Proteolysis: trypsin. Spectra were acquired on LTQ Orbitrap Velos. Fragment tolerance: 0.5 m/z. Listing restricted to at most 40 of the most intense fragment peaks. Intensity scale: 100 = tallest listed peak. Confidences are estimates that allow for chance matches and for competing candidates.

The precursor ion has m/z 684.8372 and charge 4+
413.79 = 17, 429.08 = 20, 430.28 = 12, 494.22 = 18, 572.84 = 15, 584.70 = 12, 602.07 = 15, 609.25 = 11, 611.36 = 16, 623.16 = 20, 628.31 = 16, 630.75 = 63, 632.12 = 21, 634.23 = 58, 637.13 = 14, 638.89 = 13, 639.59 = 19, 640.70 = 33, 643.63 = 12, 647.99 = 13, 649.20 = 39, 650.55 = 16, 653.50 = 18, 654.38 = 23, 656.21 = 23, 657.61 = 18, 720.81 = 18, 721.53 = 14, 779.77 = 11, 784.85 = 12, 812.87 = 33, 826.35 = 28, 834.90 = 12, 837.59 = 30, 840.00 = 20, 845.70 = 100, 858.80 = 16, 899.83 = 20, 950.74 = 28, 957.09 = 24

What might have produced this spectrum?
TTVVVHVTPSFQGKVC[Carbamidomethyl]GLC[Carbamidomethyl]GDFDGR [confident]

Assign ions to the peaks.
{"494.22": "y4", "572.84": "y15^3", "609.25": "y5", "634.23": "y17^3", "649.20": "b12^2", "720.81": "y13^2", "784.85": "y14^2", "812.87": "y22^3", "826.35": "y7", "837.59": "b8", "845.70": "y23^3", "858.80": "y15^2", "899.83": "b17^2", "950.74": "y17^2"}

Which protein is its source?
Mucin-5B (MUC5B, Q98UI9), residues 979 to 1003 (shared; other genes: 1).